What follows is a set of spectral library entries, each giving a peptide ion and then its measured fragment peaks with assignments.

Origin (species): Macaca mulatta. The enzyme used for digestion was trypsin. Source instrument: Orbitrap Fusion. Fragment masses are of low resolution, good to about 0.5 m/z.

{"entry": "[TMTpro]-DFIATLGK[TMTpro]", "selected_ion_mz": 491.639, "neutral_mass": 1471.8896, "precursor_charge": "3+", "moz": [311.27, 311.74, 361.76, 388.28, 397.34, 417.74, 418.22, 426.77, 427.26, 451.34, 452.29, 460.79, 473.30, 473.90, 474.37, 474.83, 475.30, 475.77, 479.68, 480.08, 482.71, 483.27, 483.78, 484.32, 485.26, 485.77, 486.58, 487.09, 507.37, 507.90, 508.35, 508.81, 509.31, 510.29, 511.26, 511.78, 512.28, 512.76, 602.21, 621.46, 680.45, 687.92, 751.40, 752.41, 834.45, 835.50, 852.46, 853.45], "i": [2, 1, 3, 2, 1, 4, 2, 8, 4, 12, 2, 1, 1, 6, 78, 41, 7, 2, 2, 1, 4, 56, 21, 2, 2, 32, 2, 2, 7, 2, 100, 3, 21, 2, 2, 23, 11, 2, 1, 3, 2, 1, 4, 1, 4, 2, 6, 4], "annotation": ["y3++", "", "y4++", "", "", "b5-H2O++", "", "b5++", "", "y1", "y1 13C", "", "", "", "b6-H2O++", "", "", "", "", "", "", "b6++", "", "", "", "prec-H2O+++", "", "", "", "", "y2", "", "", "", "", "b7++", "", "", "", "y3", "", "", "b4", "b4 13C", "b5-H2O", "b5-H2O 13C", "b5", "b5 13C"]}
Estimated confidence: high, 98%

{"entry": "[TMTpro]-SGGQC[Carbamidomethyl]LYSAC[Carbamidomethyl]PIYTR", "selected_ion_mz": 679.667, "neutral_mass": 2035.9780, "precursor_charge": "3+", "moz": [323.28, 330.12, 439.20, 473.14, 490.17, 508.36, 552.35, 558.20, 565.24, 568.18, 570.11, 575.21, 579.28, 585.18, 586.23, 595.40, 603.25, 604.27, 605.76, 606.27, 606.64, 607.03, 612.61, 613.23, 613.84, 614.36, 614.82, 615.36, 622.62, 623.30, 623.80, 625.95, 626.49, 631.28, 631.69, 632.08, 632.52, 635.84, 636.33, 636.84, 637.35, 638.24, 639.88, 640.28, 640.68, 649.38, 650.41, 651.16, 651.54, 654.17, 655.32, 662.04, 662.45, 664.43, 670.69, 673.62, 685.76, 686.26, 694.40, 694.81, 695.30, 695.87, 707.65, 707.97, 708.35, 717.51, 717.91, 718.41, 718.89, 719.37, 720.21, 730.97, 731.28, 737.08, 748.26, 749.32, 766.27, 774.37, 774.90, 775.47, 775.90, 786.29, 790.78, 791.30, 799.86, 800.40, 809.46, 810.41, 853.87, 854.43, 854.93, 855.48, 855.97, 857.83, 880.45, 881.37, 881.91, 906.48, 947.52, 1066.39], "i": [17, 5, 11, 2, 5, 3, 3, 3, 2, 3, 4, 2, 5, 8, 8, 7, 14, 6, 4, 4, 4, 6, 10, 9, 3, 2, 10, 3, 5, 11, 5, 4, 6, 2, 16, 9, 3, 4, 58, 26, 3, 2, 2, 3, 3, 100, 28, 2, 4, 2, 2, 3, 3, 4, 2, 2, 4, 3, 3, 19, 9, 2, 7, 5, 4, 7, 87, 35, 6, 3, 2, 4, 2, 5, 7, 5, 11, 41, 19, 4, 3, 3, 2, 3, 12, 6, 28, 8, 3, 57, 41, 9, 2, 3, 15, 10, 5, 3, 2, 3], "annotation": ["", "", "y3", "", "", "", "y4", "", "", "", "", "", "", "", "", "", "", "", "", "", "", "", "", "", "", "", "b9++", "", "", "", "", "", "", "", "", "", "", "", "", "", "", "", "", "", "", "y5", "y5 13C", "", "", "", "", "", "", "", "", "", "", "", "", "b10++", "", "", "", "", "", "", "", "", "", "", "", "", "", "", "", "", "y12++", "", "", "", "", "", "", "", "b12++", "", "y6", "y6 13C", "", "", "", "", "", "", "y7", "y7 13C", "", "", "", ""]}
Estimated confidence: high, 99%

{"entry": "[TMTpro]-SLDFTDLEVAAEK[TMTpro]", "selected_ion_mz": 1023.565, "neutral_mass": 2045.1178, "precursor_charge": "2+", "moz": [392.24, 451.24, 505.28, 562.35, 580.39, 595.37, 619.34, 620.38, 621.31, 651.43, 652.35, 676.39, 721.46, 722.40, 723.47, 745.43, 767.34, 795.43, 821.51, 822.50, 823.30, 824.41, 842.40, 843.34, 843.97, 844.51, 849.40, 858.50, 862.32, 866.31, 868.39, 889.60, 911.39, 921.98, 932.42, 942.68, 943.40, 944.03, 944.54, 945.40, 950.53, 951.52, 975.40, 978.51, 983.50, 984.52, 991.54, 1005.53, 1006.04, 1014.54, 1015.08, 1061.53, 1063.65, 1064.61, 1092.29, 1096.55, 1097.45, 1103.50, 1112.35, 1119.33, 1134.47, 1178.60, 1179.67, 1225.62, 1226.57, 1250.68, 1251.57, 1261.76, 1279.67, 1324.60, 1325.29, 1325.68, 1395.69, 1396.74, 1426.76, 1427.73, 1466.73, 1467.72, 1526.66, 1541.81, 1542.77, 1595.76, 1596.80, 1654.80, 1655.85, 1741.85, 1813.98, 1814.88, 1816.92, 1817.84, 1874.06, 1883.86, 1885.02, 1885.94, 1887.03, 1887.97, 1889.02, 1890.07, 1891.01, 1891.95], "i": [6, 27, 6, 6, 28, 9, 8, 67, 8, 48, 10, 6, 5, 62, 10, 6, 19, 9, 45, 14, 6, 12, 11, 13, 14, 15, 6, 10, 6, 5, 15, 6, 7, 5, 7, 43, 54, 27, 5, 8, 30, 7, 9, 5, 100, 22, 7, 26, 7, 29, 10, 5, 57, 22, 5, 29, 6, 16, 9, 5, 5, 23, 8, 68, 18, 6, 7, 5, 18, 63, 6, 14, 56, 11, 81, 25, 33, 10, 7, 28, 11, 40, 13, 13, 6, 9, 6, 7, 7, 6, 6, 11, 32, 34, 32, 26, 23, 37, 48, 29], "annotation": ["b1", "y1", "b2", "y2-H2O", "y2", "", "", "b3", "b3 13C", "y3", "y3 13C", "", "", "y4", "y4 13C", "", "b4", "", "y5", "y5 13C", "", "", "", "", "", "", "", "", "", "", "b5", "", "", "", "", "", "", "", "", "", "y6", "y6 13C", "", "", "b6", "b6 13C", "", "", "", "prec-H2O++", "", "", "y7", "y7 13C", "", "b7", "b7 13C", "", "", "", "", "y8", "y8 13C", "b8", "b8 13C", "", "", "y9-H2O", "y9", "b9", "", "", "b10", "b10 13C", "y10", "y10 13C", "b11", "b11 13C", "", "y11", "y11 13C", "b12", "b12 13C", "y12", "y12 13C", "", "", "", "", "", "", "", "", "", "", "", "", "", "", ""]}
Estimated confidence: high, 99%